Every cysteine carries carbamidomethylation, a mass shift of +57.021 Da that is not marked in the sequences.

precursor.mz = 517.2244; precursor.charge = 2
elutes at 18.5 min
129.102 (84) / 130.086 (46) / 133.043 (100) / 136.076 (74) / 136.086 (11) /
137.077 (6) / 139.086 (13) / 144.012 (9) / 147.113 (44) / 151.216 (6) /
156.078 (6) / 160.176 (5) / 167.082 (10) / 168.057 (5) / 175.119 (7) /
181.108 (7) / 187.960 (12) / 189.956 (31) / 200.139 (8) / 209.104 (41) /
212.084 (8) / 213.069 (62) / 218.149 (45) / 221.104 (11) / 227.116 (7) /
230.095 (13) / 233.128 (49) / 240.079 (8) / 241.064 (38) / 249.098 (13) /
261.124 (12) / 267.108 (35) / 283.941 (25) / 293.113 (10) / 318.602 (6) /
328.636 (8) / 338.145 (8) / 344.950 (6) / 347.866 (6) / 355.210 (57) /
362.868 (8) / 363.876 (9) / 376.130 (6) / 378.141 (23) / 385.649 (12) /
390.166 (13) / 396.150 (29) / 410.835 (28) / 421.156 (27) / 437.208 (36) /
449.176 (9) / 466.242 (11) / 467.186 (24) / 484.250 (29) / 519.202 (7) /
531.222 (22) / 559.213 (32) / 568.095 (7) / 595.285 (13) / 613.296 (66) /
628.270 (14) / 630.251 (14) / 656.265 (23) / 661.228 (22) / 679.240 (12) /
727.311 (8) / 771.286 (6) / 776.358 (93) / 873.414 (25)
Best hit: CPYEEHAK
Chance of being right: 0.99
PTMs: only the fixed ones | Elemental formula: C44H64N12O15S | Theoretical neutral mass: 1032.4335 Da | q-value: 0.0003 | Residues the ladder does not order: none
Annotated peaks:
133.043 a1
776.358 y6
129.102 y1-H2O
136.076 Imm-Y
613.296 y5
355.210 y3
233.128 int. PY-CO
130.086 y1-NH3
218.149 y2
147.113 y1
209.104 int. HA
437.208 y7 2+
267.108 int. EH
559.213 int. YEEH
484.250 y4
396.150 int. EEH
421.156 b3
873.414 y7
467.186 int. EEHA
656.265 int. PYEEH
378.141 int. EEH-H2O
661.228 b5-H2O
230.095 a2
249.098 int. EH-H2O
390.166 int. PYE
595.285 y5-H2O
261.124 int. PY
679.240 b5
466.242 y4-H2O
293.113 int. YE
200.139 y2-H2O
727.311 int. PYEEHA
240.079 b2-H2O
338.145 int. EHA
181.108 int. HA-CO
137.077 Imm-Y 13C

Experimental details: Digestion was done with trypsin. Instrument: Q Exactive (fragmentation by HCD).